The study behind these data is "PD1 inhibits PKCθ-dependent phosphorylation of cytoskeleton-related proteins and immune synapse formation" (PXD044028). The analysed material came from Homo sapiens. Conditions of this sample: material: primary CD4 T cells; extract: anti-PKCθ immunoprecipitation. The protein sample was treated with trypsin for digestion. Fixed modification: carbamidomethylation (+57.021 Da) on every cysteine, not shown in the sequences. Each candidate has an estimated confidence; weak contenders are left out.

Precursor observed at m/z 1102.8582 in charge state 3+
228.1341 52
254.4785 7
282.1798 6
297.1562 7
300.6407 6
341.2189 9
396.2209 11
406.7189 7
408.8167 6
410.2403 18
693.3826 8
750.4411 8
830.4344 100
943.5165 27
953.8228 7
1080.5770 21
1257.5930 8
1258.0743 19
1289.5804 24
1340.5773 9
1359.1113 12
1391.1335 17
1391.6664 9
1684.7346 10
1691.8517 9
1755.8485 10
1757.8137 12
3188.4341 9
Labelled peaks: y7 = 830.4344, y8 +L = 943.5165, y9 +H = 1080.5770, y15 = 1755.8485, y22²⁺ = 1289.5804, b2 +LN = 228.1341, b3 +L = 341.2189, y7-H2O²⁺ = 406.7189, b4-H2O = 410.2403
Sequence: LNLSVTTPYNADFDGDEM(+15.99)NLHLPQSLETR
Match probability: 90%
Modifications: oxidation on M18; Theoretical neutral mass: 3305.5510 Da; Error: +0.5 ppm; Intensity explained: 60%; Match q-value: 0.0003; Taxon: Homo sapiens; Neutral mass: 3305.553 Da